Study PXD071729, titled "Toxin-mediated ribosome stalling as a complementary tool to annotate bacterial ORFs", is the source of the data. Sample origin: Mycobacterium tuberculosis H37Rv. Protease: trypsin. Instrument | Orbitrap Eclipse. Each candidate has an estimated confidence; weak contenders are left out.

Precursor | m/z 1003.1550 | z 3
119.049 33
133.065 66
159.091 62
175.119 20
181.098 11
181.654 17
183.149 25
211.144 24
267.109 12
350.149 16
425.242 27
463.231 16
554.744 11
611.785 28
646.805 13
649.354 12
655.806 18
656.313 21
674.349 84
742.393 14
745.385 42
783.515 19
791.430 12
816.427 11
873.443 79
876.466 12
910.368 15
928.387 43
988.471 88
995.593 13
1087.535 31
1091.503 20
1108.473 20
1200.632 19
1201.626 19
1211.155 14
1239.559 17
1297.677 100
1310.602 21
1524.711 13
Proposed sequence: EHTIC(cam)ATDPTLAVDWPLVDGAAPSLSDR
Chance of being right: 0.99
Other candidates: none
Modifications: carbamidomethylation on C5
Mass error: +1.3 ppm
Matched intensity: 79%
From protein: dTDP-4-dehydrorhamnose 3,5-epimerase (rmlC, P9WH11)
Organism: Mycobacterium tuberculosis
Residues the ladder does not order: E1-H2, T3-D8, P9-L11, V13-D14, P23-D27
Assigned peaks:
mz,ion
175.119,y1
674.349,y6
745.385,y7
816.427,y8
873.443,y9
988.471,y10
1087.535,y11
1200.632,y12
1297.677,y13
649.354,y13²⁺
742.393,y14²⁺
267.109,b2
928.387,b8
1239.559,b11
1310.602,b12
655.806,b12²⁺
1524.711,b14
350.149,b3-H2O
463.231,b4-H2O
910.368,b8-H2O
1108.473,b10-H2O
554.744,b10-H2O²⁺
646.805,b12-H2O²⁺
183.149,internal PL-CO
211.144,internal PL
425.242,internal PLVD
159.091,Imm-W
656.313,b12²⁺ M+1
1201.626,y12 M+1